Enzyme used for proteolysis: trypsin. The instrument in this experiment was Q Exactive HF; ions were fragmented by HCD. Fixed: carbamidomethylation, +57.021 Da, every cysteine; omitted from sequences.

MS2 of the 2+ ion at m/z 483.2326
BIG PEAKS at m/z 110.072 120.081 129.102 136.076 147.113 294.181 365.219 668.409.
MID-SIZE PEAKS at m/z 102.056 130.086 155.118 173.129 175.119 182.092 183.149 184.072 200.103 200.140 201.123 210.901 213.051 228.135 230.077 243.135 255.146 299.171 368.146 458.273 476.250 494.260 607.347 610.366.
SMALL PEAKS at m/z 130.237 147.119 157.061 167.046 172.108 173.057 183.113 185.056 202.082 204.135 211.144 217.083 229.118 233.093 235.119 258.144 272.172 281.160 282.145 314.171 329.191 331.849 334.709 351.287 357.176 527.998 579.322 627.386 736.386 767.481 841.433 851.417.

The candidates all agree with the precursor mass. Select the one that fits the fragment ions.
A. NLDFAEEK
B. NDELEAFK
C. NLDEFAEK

Choice B (NDELEAFK).

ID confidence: very strong, 99%
Explained peaks: 120.081 = immonium F | 147.113 = y1+ | 129.102 = y1-H2O+ | 294.181 = y2+ | 365.219 = y3+ | 130.086 = y1-NH3+ | 476.250 = y4-H2O+ | 494.260 = y4+ | 607.347 = y5+ | 230.077 = b2+ | 102.056 = immonium E | 213.051 = b2-NH3+ | 736.386 = y6+ | 851.417 = y7+ | 314.171 = LEA internal | 202.082 = a2+